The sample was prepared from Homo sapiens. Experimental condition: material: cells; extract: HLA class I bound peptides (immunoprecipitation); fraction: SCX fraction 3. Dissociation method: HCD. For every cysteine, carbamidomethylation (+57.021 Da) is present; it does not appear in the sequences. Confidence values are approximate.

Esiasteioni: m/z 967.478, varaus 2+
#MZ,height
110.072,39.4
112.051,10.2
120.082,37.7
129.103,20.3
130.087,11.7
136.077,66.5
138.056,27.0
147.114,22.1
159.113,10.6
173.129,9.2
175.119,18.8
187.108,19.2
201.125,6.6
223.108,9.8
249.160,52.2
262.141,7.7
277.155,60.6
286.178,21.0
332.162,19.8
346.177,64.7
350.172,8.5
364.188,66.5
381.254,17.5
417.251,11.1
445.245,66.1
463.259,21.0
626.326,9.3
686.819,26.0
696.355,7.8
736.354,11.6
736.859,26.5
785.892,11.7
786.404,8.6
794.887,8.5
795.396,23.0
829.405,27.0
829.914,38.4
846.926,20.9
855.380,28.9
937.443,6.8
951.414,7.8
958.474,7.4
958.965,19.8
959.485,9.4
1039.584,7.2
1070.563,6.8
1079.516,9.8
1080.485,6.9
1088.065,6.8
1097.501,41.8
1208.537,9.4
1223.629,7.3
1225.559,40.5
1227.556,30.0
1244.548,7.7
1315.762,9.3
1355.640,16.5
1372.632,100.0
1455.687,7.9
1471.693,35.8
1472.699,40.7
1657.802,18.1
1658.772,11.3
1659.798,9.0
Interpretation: LYSVVFQEICNRYDK
Estimated probability: 99%
Also possible: none
Formula: C87H132N22O26S; Theoretical neutral mass: 1932.9404 Da; Matched intensity: 72%; Backbone bonds with an ion: 9 of 14; Protein match: Pseudouridine-5'-phosphatase (PUDP, Q08623); Position in protein: 25-39; Taxon: Homo sapiens; Neutral mass: 1932.941 Da; Residues whose order the peaks leave open: L1-Y2, E8-I9, C10-Y13
Fragment assignments:
120.08	imm(F)
129.10	y1-H2O
130.09	y1-NH3
136.08	imm(Y)
147.11	y1
159.11	internal SV-CO
187.11	internal SV
249.16	a2
262.14	y2
277.16	b2
286.18	internal SVV
332.16	internal YSV-H2O
346.18	b3-H2O
350.17	internal YSV
364.19	b3
445.25	b4-H2O
463.26	b4
686.82	y10^2
736.35	y11^2
785.89	y12^2
829.41	y13^2
829.91	y13^2 iso1
855.38	y6
958.47	parent-H2O^2
958.97	parent-NH3^2
1080.49	y8-NH3
1097.50	y8
1208.54	y9-NH3
1225.56	y9
1372.63	y10
1471.69	y11
1472.70	y11 iso1
1657.80	y13